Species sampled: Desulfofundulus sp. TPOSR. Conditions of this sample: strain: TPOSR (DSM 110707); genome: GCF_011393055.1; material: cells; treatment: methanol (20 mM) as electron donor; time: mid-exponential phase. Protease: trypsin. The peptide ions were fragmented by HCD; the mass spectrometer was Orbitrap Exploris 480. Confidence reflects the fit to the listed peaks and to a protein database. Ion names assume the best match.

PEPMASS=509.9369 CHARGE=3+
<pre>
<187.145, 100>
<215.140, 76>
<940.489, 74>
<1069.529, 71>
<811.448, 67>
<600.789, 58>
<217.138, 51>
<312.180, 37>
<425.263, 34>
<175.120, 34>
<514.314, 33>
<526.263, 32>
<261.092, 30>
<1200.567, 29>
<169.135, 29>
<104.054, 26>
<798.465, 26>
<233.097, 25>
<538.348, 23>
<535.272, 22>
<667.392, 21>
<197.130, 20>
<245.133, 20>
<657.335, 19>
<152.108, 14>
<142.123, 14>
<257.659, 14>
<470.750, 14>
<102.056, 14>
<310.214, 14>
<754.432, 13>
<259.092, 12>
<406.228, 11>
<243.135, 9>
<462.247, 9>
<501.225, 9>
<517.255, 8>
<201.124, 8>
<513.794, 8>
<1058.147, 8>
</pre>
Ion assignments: y1 +R = 175.120, y2 +H = 312.180, y3 +I = 425.263, y4 +L = 538.348, y5 +E = 667.392, y6 +S = 754.432, y7 +G = 811.448, y7++ = 406.228, y8 +E = 940.489, y8++ = 470.750, y9 +E = 1069.529, y9++ = 535.272, y10 +M = 1200.567, y10++ = 600.789, y11++ +I = 657.335, b2 +LT = 215.140, y9-H2O++ = 526.263, b2-H2O = 197.130, b3-H2O = 310.214, a2 = 187.145, IM-CO internal = 217.138, ME-CO internal = 233.097, EL internal = 243.135, IM internal = 245.133, EE internal = 259.092, ME internal = 261.092, imm. E = 102.056, imm. M = 104.054
Best match: LTIMEEGSELIHR
Estimated probability: 0.99
Lower-ranked matches: none in contention
Elemental formula: C65H110N18O22S
Monoisotopic mass: 1526.7763 Da
Precursor error: +8.2 ppm
Bonds covered: 11 of 12
Measured neutral mass: 1526.789 Da
Residues the ladder does not order: L1-T2